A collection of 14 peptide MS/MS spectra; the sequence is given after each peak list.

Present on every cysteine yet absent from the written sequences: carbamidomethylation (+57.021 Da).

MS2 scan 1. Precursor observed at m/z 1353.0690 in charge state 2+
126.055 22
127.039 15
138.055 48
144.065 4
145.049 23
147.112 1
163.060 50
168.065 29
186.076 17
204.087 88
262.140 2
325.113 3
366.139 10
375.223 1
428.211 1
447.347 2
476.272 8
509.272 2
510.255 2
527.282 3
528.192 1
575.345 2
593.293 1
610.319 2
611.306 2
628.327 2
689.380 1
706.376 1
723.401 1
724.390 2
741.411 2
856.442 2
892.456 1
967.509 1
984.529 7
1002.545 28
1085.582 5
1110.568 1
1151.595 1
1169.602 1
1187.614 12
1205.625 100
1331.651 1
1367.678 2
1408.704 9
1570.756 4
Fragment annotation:
147.112: y1 +K
262.140: y2 +D
375.223: y3 +L
476.272: y4 +T
575.345: y5 +V
689.380: y6 +N
428.211: b4
527.282: b5 +V
628.327: b6 +T
741.411: b7 +L
856.442: b8 +D
509.272: b5-H2O
510.255: b5-NH3
610.319: b6-H2O
611.306: b6-NH3
723.401: b7-H2O
724.390: b7-NH3
138.055: ox HexNAc fragment
144.065: ox HexNAc fragment
168.065: ox HexNAc-2H2O
186.076: ox HexNAc-H2O
204.087: ox HexNAc
366.139: ox HexHexNAc
528.192: ox Hex2HexNAc
1002.545: Y0
1205.625: Y1
1408.704: Y2
1570.756: Y3
Candidate: EALN(+1702.58)VTLDK 0.90

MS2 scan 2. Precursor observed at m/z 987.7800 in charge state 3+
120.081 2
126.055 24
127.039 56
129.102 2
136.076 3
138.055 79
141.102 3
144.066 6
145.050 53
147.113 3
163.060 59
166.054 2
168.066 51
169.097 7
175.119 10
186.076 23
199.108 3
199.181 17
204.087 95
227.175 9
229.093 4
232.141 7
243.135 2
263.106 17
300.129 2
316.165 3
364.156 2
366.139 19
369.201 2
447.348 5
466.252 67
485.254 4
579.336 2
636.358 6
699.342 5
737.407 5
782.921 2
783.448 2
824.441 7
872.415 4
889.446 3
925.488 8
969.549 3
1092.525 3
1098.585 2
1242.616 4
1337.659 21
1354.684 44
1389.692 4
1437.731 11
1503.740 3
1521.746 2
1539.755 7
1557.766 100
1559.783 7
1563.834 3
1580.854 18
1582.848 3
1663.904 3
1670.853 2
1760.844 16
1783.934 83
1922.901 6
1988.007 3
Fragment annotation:
175.119: y1 +R
232.141: y2 +G
369.201: y3 +H
466.252: y4 +P
579.336: y5 +I
636.358: y6 +G
737.407: y7 +T
824.441: y8 +S
925.488: y9 +T
1354.684: y13
227.175: b2 +LL
1337.659: y13-NH3
1098.585: b11-NH3
199.181: a2
138.055: ox HexNAc fragment
144.066: ox HexNAc fragment
168.066: ox HexNAc-2H2O
186.076: ox HexNAc-H2O
204.087: ox HexNAc
366.139: ox HexHexNAc
1580.854: Y0
1783.934: Y1
141.102: int PA-CO
169.097: int PA
316.165: int PAF
120.081: imm F
Candidate: LLPAFN(+1378.48)TSTGIPHGR with an M+2 precursor 0.90

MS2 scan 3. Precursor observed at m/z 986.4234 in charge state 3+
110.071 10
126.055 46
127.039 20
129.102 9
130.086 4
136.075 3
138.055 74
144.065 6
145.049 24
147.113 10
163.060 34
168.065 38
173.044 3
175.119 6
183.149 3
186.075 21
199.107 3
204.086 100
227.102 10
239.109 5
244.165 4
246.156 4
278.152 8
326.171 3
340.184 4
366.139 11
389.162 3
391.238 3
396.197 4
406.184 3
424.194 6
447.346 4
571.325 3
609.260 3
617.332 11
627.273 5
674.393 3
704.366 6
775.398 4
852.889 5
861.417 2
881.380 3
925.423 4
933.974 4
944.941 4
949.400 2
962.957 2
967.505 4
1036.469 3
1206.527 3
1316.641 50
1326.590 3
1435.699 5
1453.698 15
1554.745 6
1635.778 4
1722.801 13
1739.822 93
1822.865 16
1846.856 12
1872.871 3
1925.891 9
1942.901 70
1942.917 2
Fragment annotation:
147.113: y1 +K
278.152: y2 +M
391.238: y3 +L
617.332: y5 +PE
704.366: y6 +S
775.398: y7 +A
1316.641: y12
1453.698: y13 +H
1554.745: y14 +T
424.194: b4
1036.469: b10
129.102: y1-H2O
130.086: y1-NH3
1435.699: y13-H2O
406.184: b4-H2O
396.197: a4
138.055: ox HexNAc fragment
144.065: ox HexNAc fragment
168.065: ox HexNAc-2H2O
186.075: ox HexNAc-H2O
204.086: ox HexNAc
366.139: ox HexHexNAc
1739.822: Y0
1942.901: Y1
199.107: int PE-CO
227.102: int PE
340.184: int PEL
110.071: imm H
Candidate: N(+1216.42)ATHPDESLASPELMK with an M+1 precursor 0.90

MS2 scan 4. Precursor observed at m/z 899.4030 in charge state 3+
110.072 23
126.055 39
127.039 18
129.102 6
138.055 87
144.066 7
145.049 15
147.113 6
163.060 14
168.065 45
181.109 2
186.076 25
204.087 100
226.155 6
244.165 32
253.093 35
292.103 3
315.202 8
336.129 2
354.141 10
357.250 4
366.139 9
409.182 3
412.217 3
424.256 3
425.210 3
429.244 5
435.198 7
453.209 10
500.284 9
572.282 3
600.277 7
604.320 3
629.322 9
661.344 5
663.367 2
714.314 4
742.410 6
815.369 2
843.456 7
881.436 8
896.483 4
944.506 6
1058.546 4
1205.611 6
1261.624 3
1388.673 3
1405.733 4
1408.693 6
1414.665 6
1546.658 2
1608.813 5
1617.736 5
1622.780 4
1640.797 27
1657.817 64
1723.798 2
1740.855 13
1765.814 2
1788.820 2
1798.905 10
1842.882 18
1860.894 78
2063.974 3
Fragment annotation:
147.113: y1 +K
244.165: y2 +P
315.202: y3 +A
429.244: y4 +N
500.284: y5 +A
629.322: y6 +E
742.410: y7 +L
843.456: y8 +T
944.506: y9 +T
1058.546: y10 +N
1205.611: y11 +F
1405.733: y13 +TV
253.093: b2 +HD
354.141: b3 +T
453.209: b4 +V
600.277: b5 +F
714.314: b6 +N
815.369: b7 +T
1414.665: b13
129.102: y1-H2O
226.155: y2-H2O
412.217: y4-NH3
336.129: b3-H2O
435.198: b4-H2O
572.282: a5
138.055: ox HexNAc fragment
144.066: ox HexNAc fragment
168.065: ox HexNAc-2H2O
186.076: ox HexNAc-H2O
204.087: ox HexNAc
366.139: ox HexHexNAc
1657.817: Y0
1860.894: Y1
2063.974: Y2
110.072: imm H
Candidate: HDTVFNTTLEANAPK with an N-glycan of about 1038 Da, composition not settled 0.90

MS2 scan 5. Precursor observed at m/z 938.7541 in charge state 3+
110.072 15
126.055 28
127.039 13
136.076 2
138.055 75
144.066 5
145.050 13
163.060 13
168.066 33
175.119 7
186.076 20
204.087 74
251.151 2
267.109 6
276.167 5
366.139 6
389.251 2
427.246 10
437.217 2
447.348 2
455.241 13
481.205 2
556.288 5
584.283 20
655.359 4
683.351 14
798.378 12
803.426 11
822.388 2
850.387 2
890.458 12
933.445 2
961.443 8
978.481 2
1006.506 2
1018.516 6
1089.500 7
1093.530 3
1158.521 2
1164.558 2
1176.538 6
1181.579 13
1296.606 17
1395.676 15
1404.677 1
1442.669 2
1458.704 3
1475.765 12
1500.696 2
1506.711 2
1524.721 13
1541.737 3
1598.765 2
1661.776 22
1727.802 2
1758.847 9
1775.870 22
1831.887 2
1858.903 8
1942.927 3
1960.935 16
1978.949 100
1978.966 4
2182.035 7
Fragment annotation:
175.119: y1 +R
276.167: y2 +T
389.251: y3 +L
1093.530: y9
1458.704: y12 +HEV
455.241: b4
584.283: b5 +E
683.351: b6 +V
798.378: b7 +D
961.443: b8 +Y
1089.500: b9 +Q
1176.538: b10 +S
1158.521: b10-H2O
427.246: a4
556.288: a5
655.359: a6
933.445: a8
138.055: ox HexNAc fragment
144.066: ox HexNAc fragment
168.066: ox HexNAc-2H2O
186.076: ox HexNAc-H2O
204.087: ox HexNAc
366.139: ox HexHexNAc
1164.558: Y2+Fuc++
1775.870: Y0
1978.949: Y1
2182.035: Y2
251.151: int LH
267.109: int HE
437.217: int GLHE
481.205: int HEVD
110.072: imm H
136.076: imm Y
Candidate: FGLHEVDYQSPNLTR with an N-glycan of about 1038 Da, composition not settled 0.90

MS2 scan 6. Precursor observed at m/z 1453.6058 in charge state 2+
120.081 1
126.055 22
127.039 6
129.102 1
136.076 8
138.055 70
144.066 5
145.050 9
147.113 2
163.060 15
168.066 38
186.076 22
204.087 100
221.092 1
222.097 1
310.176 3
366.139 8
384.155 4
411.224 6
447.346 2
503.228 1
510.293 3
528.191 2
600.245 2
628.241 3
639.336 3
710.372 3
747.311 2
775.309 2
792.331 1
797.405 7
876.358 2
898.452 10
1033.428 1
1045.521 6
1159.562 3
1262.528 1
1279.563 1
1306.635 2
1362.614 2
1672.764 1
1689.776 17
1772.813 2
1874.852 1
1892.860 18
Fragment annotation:
147.113: y1 +K
310.176: y2 +Y
411.224: y3 +T
510.293: y4 +V
639.336: y5 +E
710.372: y6 +A
797.405: y7 +S
898.452: y8 +T
1045.521: y9 +F
1159.562: y10 +N
1306.635: y11 +F
221.092: b2 +YG
384.155: b3 +Y
792.331: b6 +FNF
1279.563: b11
129.102: y1-H2O
628.241: b5-NH3
775.309: b6-NH3
876.358: b7-NH3
1262.528: b11-NH3
138.055: ox HexNAc fragment
144.066: ox HexNAc fragment
168.066: ox HexNAc-2H2O
186.076: ox HexNAc-H2O
204.087: ox HexNAc
366.139: ox HexHexNAc
528.191: ox Hex2HexNAc
1689.776: Y0
1892.860: Y1
120.081: imm F
136.076: imm Y
Candidate: YGYFN(+1216.42)FTSAEVTYK 0.90

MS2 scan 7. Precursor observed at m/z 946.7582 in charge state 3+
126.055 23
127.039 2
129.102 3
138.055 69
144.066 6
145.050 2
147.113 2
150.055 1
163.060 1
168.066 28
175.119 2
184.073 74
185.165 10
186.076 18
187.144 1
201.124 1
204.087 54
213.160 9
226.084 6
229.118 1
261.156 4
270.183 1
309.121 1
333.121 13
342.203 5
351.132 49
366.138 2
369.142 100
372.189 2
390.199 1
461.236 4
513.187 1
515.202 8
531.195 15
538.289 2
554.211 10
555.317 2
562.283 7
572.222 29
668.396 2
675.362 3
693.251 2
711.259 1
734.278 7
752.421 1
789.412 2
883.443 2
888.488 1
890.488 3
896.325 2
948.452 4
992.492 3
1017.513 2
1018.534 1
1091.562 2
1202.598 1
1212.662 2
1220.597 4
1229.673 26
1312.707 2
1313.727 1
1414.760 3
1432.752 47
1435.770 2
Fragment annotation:
147.113: y1 +K
261.156: y2 +N
390.199: y3 +E
461.236: y4 +A
562.283: y5 +T
675.362: y6 +L
789.412: y7 +N
888.488: y8 +V
1017.513: y9 +E
213.160: b2 +IV
342.203: b3 +E
555.317: b5 +VN
668.396: b6 +L
129.102: y1-H2O
372.189: y3-H2O
538.289: b5-NH3
752.421: b7-NH3
185.165: a2
138.055: ox HexNAc fragment
144.066: ox HexNAc fragment
168.066: ox HexNAc-2H2O
186.076: ox HexNAc-H2O
204.087: ox HexNAc
366.138: ox HexHexNAc
1229.673: Y0
1432.752: Y1
201.124: int VE-CO
229.118: int VE
Candidate: IVEVNLTAENK, glycosylated (about 1607 Da of glycan, composition uncertain), taking the precursor as the M+2 isotope peak 0.90

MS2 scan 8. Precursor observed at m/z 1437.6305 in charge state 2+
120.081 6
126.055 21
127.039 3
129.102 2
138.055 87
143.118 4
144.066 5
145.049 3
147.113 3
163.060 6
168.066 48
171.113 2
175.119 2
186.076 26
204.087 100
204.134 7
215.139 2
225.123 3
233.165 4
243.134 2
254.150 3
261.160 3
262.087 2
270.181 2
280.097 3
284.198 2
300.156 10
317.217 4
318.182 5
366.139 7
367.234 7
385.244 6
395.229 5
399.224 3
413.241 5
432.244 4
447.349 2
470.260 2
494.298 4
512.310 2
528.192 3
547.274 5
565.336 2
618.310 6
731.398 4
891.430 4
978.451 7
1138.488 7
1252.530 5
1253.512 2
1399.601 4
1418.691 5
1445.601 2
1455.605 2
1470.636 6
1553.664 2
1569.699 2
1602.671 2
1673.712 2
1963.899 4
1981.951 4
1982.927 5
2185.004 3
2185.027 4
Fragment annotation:
147.113: y1 +K
204.134: y2 +G
317.217: y3 +L
432.244: y4 +D
547.274: y5 +D
618.310: y6 +A
731.398: y7 +L
891.430: y8 +C
978.451: y9 +S
1138.488: y10 +C
1252.530: y11 +N
1399.601: y12 +F
1470.636: y13 +A
1569.699: y14 +V
243.134: b2 +EL
300.156: b3 +G
413.241: b4 +I
512.310: b5 +V
129.102: y1-H2O
225.123: b2-H2O
395.229: b4-H2O
494.298: b5-H2O
565.336: b6-H2O
215.139: a2
385.244: a4
138.055: ox HexNAc fragment
144.066: ox HexNAc fragment
168.066: ox HexNAc-2H2O
186.076: ox HexNAc-H2O
204.087: ox HexNAc
366.139: ox HexHexNAc
528.192: ox Hex2HexNAc
1981.951: Y0
2185.004: Y1
143.118: int LG-CO
171.113: int LG
270.181: int GIV
284.198: int LGI
318.182: int VAF
120.081: imm F
Candidate: ELGIVAFN(+892.32)CSCLADDLGK 0.90

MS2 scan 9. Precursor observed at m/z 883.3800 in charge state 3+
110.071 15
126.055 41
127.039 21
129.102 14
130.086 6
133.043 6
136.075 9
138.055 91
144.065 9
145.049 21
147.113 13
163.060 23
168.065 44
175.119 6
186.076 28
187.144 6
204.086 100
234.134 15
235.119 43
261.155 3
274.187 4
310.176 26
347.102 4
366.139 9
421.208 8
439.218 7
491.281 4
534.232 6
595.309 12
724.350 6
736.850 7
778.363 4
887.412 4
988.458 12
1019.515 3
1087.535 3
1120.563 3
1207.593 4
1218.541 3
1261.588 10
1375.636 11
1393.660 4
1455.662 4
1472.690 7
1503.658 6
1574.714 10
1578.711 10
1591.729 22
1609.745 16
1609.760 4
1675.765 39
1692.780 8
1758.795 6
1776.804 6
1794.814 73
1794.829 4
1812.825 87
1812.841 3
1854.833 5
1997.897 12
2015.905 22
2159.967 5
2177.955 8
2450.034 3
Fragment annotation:
147.113: y1 +K
310.176: y2 +Y
439.218: y3 +E
595.309: y5 +GV
724.350: y6 +E
887.412: y7 +Y
988.458: y8 +T
1087.535: y9 +V
1261.588: y11 +SS
1375.636: y12 +N
1472.690: y13 +P
736.850: y13++
235.119: b2 +HP
129.102: y1-H2O
130.086: y1-NH3
421.208: y3-H2O
1455.662: y13-NH3
138.055: ox HexNAc fragment
144.065: ox HexNAc fragment
168.065: ox HexNAc-2H2O
186.076: ox HexNAc-H2O
204.086: ox HexNAc
366.139: ox HexHexNAc
1609.745: Y0
1812.825: Y1
2015.905: Y2
2177.955: Y3
110.071: imm H
136.075: imm Y
Candidate: HPN(+1038.38)SSVTYEGVEYK 0.90

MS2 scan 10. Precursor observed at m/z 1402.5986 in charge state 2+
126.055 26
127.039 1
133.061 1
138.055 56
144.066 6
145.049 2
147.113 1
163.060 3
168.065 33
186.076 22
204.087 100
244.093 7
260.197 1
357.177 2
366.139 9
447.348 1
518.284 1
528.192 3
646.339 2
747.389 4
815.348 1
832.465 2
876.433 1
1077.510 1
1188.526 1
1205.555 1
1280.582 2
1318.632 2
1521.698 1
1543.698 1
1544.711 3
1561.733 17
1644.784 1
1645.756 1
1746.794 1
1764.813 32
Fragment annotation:
147.113: y1 +K
260.197: y2 +L
518.284: y4 +EE
646.339: y5 +Q
747.389: y6 +T
876.433: y7 +E
1077.510: y9 +SN
1205.555: y10 +Q
1318.632: y11 +L
244.093: b2 +DQ
357.177: b3 +L
815.348: b7
1188.526: y10-NH3
138.055: ox HexNAc fragment
144.066: ox HexNAc fragment
168.065: ox HexNAc-2H2O
186.076: ox HexNAc-H2O
204.087: ox HexNAc
366.139: ox HexHexNAc
528.192: ox Hex2HexNAc
1561.733: Y0
1764.813: Y1
Candidate: DQLQSNETQEELK, glycosylated (about 1241 Da of glycan, composition uncertain), taking the precursor as the M+1 isotope peak 0.90

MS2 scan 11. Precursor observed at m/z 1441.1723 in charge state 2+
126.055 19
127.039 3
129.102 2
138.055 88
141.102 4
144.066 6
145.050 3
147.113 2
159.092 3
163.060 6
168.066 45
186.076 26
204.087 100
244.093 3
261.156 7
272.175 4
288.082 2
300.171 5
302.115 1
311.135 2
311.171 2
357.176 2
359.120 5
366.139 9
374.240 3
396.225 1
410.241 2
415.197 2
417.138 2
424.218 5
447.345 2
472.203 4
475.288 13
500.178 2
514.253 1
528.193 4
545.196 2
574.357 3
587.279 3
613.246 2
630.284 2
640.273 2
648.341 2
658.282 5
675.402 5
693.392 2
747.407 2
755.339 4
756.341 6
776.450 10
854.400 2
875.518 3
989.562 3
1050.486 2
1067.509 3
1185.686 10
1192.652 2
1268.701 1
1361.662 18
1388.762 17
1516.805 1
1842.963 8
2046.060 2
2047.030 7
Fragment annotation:
147.113: y1 +K
261.156: y2 +N
374.240: y3 +L
475.288: y4 +T
574.357: y5 +V
675.402: y6 +T
776.450: y7 +T
875.518: y8 +V
989.562: y9 +N
1185.686: y11 +PV
300.171: b2 +LW
415.197: b3 +D
658.282: b6 +DGA
755.339: b7 +P
854.400: b8 +V
1067.509: b10 +NV
129.102: y1-H2O
640.273: b6-H2O
1050.486: b10-NH3
272.175: a2
630.284: a6
138.055: ox HexNAc fragment
144.066: ox HexNAc fragment
168.066: ox HexNAc-2H2O
186.076: ox HexNAc-H2O
204.087: ox HexNAc
366.139: ox HexHexNAc
528.193: ox Hex2HexNAc
1842.963: Y0
2046.060: Y1
244.093: int DGA
288.082: int DDG
302.115: int WD
311.171: int PVN
359.120: int DDGA
410.241: int PVNV
417.138: int WDD
159.092: imm W
Candidate: LWDDGAPVNVTTVTLNK, glycosylated (about 1038 Da of glycan, composition uncertain) 0.90

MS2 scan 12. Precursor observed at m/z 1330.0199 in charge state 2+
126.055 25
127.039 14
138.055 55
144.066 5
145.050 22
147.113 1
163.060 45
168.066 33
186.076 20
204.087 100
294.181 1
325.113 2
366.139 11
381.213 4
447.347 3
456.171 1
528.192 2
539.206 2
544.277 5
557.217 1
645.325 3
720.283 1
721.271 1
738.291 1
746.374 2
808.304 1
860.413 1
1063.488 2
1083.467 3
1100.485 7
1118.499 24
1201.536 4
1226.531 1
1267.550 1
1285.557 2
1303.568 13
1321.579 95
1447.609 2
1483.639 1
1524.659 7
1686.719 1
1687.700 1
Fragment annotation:
147.113: y1 +K
294.181: y2 +F
381.213: y3 +S
544.277: y4 +Y
645.325: y5 +T
746.374: y6 +T
860.413: y7 +N
738.291: b6
456.171: b4-H2O
557.217: b5-H2O
720.283: b6-H2O
721.271: b6-NH3
808.304: b7-NH3
138.055: ox HexNAc fragment
144.066: ox HexNAc fragment
168.066: ox HexNAc-2H2O
186.076: ox HexNAc-H2O
204.087: ox HexNAc
366.139: ox HexHexNAc
528.192: ox Hex2HexNAc
1118.499: Y0
1321.579: Y1
1524.659: Y2
1686.719: Y3
Candidate: EEN(+1540.53)TTYSFK 0.90

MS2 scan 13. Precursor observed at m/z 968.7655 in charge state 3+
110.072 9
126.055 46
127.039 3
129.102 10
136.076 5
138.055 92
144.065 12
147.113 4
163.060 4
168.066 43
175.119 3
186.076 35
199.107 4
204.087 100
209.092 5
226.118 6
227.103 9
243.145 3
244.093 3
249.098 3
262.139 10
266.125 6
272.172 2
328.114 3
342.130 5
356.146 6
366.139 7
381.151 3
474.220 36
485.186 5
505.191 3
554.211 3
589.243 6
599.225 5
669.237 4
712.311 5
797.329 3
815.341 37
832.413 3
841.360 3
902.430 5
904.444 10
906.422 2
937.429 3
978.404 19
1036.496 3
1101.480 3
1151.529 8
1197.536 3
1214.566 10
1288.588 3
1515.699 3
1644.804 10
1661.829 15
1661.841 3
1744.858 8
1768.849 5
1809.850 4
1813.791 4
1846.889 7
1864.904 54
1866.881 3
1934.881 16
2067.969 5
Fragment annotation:
147.113: y1 +K
266.125: b2 +HQ
381.151: b3 +D
937.429: b8
1036.496: b9 +V
1151.529: b10 +D
1288.588: b11 +H
1515.699: b13 +LN
129.102: y1-H2O
243.145: y2-H2O
249.098: b2-NH3
138.055: ox HexNAc fragment
144.065: ox HexNAc fragment
168.066: ox HexNAc-2H2O
186.076: ox HexNAc-H2O
204.087: ox HexNAc
366.139: ox HexHexNAc
1661.829: Y0
1864.904: Y1
2067.969: Y2
244.093: int QD
110.072: imm H
Candidate: HQDLENSIVDHLNK, glycosylated (about 1241 Da of glycan, composition uncertain), taking the precursor as the M+1 isotope peak 0.90

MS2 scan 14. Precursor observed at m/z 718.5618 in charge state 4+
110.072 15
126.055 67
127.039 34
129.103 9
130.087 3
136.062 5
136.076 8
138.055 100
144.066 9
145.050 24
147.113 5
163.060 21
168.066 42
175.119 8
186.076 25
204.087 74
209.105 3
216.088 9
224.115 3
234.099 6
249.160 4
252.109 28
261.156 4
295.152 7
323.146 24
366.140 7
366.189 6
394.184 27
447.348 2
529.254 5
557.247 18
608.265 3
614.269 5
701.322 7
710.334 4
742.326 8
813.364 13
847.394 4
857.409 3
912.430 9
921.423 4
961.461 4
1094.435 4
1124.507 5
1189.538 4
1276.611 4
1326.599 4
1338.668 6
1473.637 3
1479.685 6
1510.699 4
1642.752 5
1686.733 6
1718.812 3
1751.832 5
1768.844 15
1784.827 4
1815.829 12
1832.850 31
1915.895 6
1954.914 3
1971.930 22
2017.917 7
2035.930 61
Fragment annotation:
147.113: y1 +K
261.156: y2 +N
921.423: y7
1276.611: y11
1510.699: y13 +AY
1718.812: y15 +HA
252.109: b3 +GGH
323.146: b4 +A
394.184: b5 +A
557.247: b6 +Y
614.269: b7 +G
742.326: b8 +Q
813.364: b9 +A
912.430: b10 +V
1189.538: b12 +NY
1326.599: b13 +H
1473.637: b14 +M(+15.99)
1686.733: b16 +VN
129.103: y1-H2O
130.087: y1-NH3
234.099: b3-H2O
224.115: a3
295.152: a4
366.189: a5
529.254: a6
138.055: ox HexNAc fragment
144.066: ox HexNAc fragment
168.066: ox HexNAc-2H2O
186.076: ox HexNAc-H2O
204.087: ox HexNAc
366.140: ox HexHexNAc
1832.850: Y0
2035.930: Y1
209.105: int HA
110.072: imm H
136.076: imm Y
Candidate: GGHAAYGQAVNYHM(+15.99)VNK plus an N-glycan near 1038 Da; its composition is open 0.90

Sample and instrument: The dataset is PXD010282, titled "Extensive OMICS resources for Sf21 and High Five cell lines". Species in the dataset: Spodoptera frugiperda and Trichoplusia ni. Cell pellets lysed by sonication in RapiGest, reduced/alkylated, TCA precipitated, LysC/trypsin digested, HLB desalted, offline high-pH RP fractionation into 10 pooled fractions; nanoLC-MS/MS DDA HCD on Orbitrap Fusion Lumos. Protease for the digest: trypsin. Charge deconvolution was applied to those fragments whose charge was readable.